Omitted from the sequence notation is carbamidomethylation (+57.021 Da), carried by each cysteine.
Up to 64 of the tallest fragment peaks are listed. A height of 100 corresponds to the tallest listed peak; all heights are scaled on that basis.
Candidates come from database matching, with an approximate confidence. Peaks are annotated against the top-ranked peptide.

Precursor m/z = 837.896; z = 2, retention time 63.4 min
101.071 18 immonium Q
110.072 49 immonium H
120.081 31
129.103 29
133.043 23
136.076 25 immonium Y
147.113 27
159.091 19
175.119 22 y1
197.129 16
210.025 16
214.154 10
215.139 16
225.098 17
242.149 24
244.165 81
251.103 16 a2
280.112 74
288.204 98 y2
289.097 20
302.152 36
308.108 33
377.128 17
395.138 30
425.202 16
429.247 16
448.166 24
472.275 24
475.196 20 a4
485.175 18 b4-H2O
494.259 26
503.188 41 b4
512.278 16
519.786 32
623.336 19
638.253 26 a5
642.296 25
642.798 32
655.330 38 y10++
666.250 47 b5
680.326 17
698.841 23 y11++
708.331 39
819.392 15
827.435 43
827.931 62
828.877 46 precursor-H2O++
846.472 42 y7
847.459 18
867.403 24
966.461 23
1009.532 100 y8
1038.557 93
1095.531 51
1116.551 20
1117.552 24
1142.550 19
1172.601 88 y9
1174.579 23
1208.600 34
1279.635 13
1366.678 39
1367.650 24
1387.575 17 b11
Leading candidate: DYSHYYTTIQDLR - near certain, 99%
Formula: C75H107N19O25; Monoisotopic mass: 1673.7686 Da; Explained intensity: 36%; Bond coverage: 7 of 12; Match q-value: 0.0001; Species: Homo sapiens; Measured neutral mass: 1673.777 Da; Residues the ladder does not order: D1-Y2, T7-D11

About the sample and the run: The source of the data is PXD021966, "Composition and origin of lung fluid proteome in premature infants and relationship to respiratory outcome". Derived from Homo sapiens. Recorded for this sample: material: tracheal aspirate; clinical group: intubated premature infant with lung injury. The sample was digested using trypsin. Which instrument and fragmentation? Q Exactive and HCD.